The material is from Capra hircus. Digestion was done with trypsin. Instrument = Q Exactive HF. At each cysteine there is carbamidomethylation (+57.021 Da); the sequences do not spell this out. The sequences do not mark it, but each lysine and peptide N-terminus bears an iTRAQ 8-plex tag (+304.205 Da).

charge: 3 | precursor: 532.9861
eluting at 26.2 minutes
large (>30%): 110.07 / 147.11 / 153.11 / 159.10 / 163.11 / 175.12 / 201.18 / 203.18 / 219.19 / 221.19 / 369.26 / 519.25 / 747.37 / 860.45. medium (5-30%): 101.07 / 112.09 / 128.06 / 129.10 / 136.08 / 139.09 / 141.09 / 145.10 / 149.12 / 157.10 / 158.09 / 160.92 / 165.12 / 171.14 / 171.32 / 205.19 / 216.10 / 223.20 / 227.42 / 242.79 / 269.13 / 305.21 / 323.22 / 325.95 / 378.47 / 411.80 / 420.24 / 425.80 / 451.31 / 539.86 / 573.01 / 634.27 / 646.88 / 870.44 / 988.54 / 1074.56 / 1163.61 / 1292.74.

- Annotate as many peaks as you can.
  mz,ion
175.12,y1
519.25,y4
634.27,y5
747.37,y6
860.45,y7
369.26,b1^2
425.80,b2^2
539.86,b4^2
158.09,y1-NH3
101.07,immonium Q
112.09,immonium R-NH3
305.21,cleaved tag

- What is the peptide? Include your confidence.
  KILDSQER (confidence 98%)